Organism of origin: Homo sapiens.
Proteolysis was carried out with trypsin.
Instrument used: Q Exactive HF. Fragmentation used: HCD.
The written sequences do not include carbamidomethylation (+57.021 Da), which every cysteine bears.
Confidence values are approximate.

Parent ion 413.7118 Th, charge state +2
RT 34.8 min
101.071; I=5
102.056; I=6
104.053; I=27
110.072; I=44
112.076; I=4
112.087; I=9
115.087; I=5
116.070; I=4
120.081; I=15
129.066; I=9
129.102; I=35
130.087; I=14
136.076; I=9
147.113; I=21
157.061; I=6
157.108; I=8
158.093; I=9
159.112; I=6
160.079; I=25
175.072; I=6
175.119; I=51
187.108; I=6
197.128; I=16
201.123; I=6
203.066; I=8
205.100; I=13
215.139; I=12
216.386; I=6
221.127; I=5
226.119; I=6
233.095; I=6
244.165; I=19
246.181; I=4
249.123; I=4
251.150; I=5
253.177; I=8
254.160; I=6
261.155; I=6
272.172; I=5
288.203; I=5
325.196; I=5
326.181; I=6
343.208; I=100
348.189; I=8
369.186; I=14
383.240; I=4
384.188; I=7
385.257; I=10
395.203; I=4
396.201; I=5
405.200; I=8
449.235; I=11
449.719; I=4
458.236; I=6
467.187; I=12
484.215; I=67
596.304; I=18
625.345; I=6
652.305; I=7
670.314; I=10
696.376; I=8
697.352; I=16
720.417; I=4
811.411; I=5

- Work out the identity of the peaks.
  - y1 +R, 175.119
- y3 +PA, 343.208
- y4 +D, 458.236
- y6 +PD, 670.314
- b2 +RP, 254.160
- b3 +D, 369.186
- b4 +D, 484.215
- b6 +PA, 652.305
- y1-H2O, 157.108
- y1-NH3, 158.093
- y3-H2O, 325.196
- y3-NH3, 326.181
- b4-NH3, 467.187
- p-NH3^2, 405.200
- R-NH3 immonium, 112.087

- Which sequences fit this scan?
  RPDDPAR
Estimated confidence: 98%
Alternatives: none close

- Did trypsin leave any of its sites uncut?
  No missed cleavages.

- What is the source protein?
  Dynamin-1 (DNM1, Q05193), residues 318 to 324.